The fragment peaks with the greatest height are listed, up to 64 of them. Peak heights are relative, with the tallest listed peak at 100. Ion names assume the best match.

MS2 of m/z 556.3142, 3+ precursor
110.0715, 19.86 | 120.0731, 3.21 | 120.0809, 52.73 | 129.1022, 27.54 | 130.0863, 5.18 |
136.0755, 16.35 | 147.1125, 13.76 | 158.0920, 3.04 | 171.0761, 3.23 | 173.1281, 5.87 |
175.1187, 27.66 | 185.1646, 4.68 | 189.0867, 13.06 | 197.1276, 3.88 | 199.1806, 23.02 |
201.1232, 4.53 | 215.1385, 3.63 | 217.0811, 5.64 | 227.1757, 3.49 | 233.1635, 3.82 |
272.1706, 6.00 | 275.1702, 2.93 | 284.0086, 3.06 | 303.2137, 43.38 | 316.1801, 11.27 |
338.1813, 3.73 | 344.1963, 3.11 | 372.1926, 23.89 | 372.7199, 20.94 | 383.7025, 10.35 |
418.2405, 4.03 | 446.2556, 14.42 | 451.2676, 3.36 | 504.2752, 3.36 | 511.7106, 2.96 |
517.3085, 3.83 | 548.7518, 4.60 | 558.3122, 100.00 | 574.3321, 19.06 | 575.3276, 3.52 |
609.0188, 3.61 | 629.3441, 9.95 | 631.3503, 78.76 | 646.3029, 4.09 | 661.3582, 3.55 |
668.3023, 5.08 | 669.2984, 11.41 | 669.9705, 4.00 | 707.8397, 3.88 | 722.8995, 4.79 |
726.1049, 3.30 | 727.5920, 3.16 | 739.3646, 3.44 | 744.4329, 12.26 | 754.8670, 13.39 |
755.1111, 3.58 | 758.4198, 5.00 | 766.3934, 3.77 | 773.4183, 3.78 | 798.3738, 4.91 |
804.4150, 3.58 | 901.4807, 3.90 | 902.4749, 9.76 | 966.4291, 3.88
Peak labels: y1 at 175.1187, y2 at 303.2137, y3 at 418.2405, y4 at 517.3085, y5 at 574.3321, y6 at 631.3503, y6++ at 316.1801, y7 at 744.4329, y7++ at 372.7199, y8++ at 446.2556, y1-NH3 at 158.0920, y10-NH3++ at 558.3122, b6-H2O at 758.4198, immonium F at 120.0809, immonium Y at 136.0755
Candidate peptides:
1) DKYKQIFLGGVDKR | 99%
Monoisotopic mass: 1665.9202 Da
Precursor error: +0.3 ppm
Bond coverage: 8 of 13
Taxon: Homo sapiens

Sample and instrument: In terms of species, the sample is from Homo sapiens. Proteins were digested with trypsin. Fragmentation mode: HCD.